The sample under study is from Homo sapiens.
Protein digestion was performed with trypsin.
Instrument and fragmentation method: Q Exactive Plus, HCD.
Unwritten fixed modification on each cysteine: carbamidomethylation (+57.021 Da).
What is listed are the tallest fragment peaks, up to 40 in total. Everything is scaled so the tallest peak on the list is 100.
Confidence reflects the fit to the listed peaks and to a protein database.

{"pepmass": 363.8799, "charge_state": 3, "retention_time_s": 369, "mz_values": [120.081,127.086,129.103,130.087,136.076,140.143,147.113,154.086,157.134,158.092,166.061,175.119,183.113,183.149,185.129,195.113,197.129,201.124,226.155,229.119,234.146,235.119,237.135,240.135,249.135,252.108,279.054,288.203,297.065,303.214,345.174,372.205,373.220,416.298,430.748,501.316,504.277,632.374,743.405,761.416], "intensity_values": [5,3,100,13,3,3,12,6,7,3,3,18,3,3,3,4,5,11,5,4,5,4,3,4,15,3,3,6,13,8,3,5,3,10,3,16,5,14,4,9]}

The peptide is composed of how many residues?
It contains 9 residues.

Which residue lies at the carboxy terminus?
K (lysine).

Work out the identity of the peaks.
- 147.113: y1 +K
- 303.214: y2 +R
- 416.298: y3 +I
- 632.374: y5 +SE
- 761.416: y6 +E
- 430.748: y7^2 +V
- 129.103: y1-18
- 130.087: y1-17
- 743.405: y6-18
- 372.205: y6-18^2

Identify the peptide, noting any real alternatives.
TKVESEIRK
Chance of being right: 99%
Other contenders: none

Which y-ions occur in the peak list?
y1, y2, y3, y5, y6 and y7.

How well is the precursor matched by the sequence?
That is an error of -1.0 ppm, since the calculated m/z is 363.8803.